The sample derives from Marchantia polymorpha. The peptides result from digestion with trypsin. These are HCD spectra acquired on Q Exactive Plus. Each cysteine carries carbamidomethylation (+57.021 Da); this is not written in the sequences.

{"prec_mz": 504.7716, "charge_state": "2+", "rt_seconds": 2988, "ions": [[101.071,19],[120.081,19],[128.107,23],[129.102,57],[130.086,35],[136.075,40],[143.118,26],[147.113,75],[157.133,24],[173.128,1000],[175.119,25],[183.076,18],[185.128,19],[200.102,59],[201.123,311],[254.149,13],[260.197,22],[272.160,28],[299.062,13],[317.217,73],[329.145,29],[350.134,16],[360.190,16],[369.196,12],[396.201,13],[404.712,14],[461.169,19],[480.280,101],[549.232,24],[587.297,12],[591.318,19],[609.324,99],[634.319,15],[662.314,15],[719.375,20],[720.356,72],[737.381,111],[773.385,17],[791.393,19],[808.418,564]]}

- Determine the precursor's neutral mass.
  Applying (m/z − 1.00728) × 2 yields 1007.529 Da.

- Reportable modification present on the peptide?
  Nope.

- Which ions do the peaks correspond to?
  147.11 y1+ +K | 260.20 y2+ +I | 317.22 y3+ +G | 480.28 y4+ +Y | 609.32 y5+ +E | 737.38 y6+ +Q | 369.20 y6++ | 808.42 y7+ +A | 404.71 y7++ | 201.12 b2+ +SL | 272.16 b3+ +A | 129.10 y1-H2O+ | 130.09 y1-NH3+ | 591.32 y5-H2O+ | 719.38 y6-H2O+ | 720.36 y6-NH3+ | 360.19 y6-H2O++ | 791.39 y7-NH3+ | 396.20 y7-NH3++ | 254.15 b3-H2O+ | 173.13 a2+ | 157.13 int LA-CO | 185.13 int LA | 200.10 int AQ | 329.15 int AQE | 350.13 int EYG | 101.07 immonium Q | 136.08 immonium Y

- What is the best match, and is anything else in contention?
  SLAQEYGIK [0.99]